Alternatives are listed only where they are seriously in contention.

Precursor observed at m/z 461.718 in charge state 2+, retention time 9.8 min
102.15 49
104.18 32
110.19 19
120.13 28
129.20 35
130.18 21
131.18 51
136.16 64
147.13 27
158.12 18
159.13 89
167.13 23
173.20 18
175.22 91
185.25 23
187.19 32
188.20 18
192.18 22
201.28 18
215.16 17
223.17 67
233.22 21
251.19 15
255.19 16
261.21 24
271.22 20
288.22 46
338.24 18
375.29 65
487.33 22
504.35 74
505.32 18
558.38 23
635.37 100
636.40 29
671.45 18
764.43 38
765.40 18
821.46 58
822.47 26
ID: TGEMESIR
Confidence: 0.99
Modifications: none
Theoretical neutral mass: 921.4226 Da
Bonds covered: 6 of 7
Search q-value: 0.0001
Protein: Membrane-associated progesterone receptor component 1 (413164, A0A7M7R8M4)
Neutral mass: 921.421 Da
Order not fixed by the main ion series: S6-I7
Ions assigned: 175.22 is y1; 375.29 is y3; 504.35 is y4; 635.37 is y5; 764.43 is y6; 821.46 is y7; 159.13 is b2; 158.12 is y1-NH3; 271.22 is y2-NH3; 487.33 is y4-NH3; 131.18 is a2; 288.22 is y2 or b3; 104.18 is immonium M; 505.32 is y4 isotope; 636.40 is y5 isotope; 765.40 is y6 isotope; 822.47 is y7 isotope

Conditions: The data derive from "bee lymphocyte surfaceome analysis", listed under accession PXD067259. Sample from Apis mellifera. Experimental condition: material: hemocytes; extract: cell-surface tryptic shaving peptides. Digestion enzyme: trypsin. MS/MS on Orbitrap Exploris 240, fragmentation by HCD. MS2 resolution: low (0.5 m/z tolerance).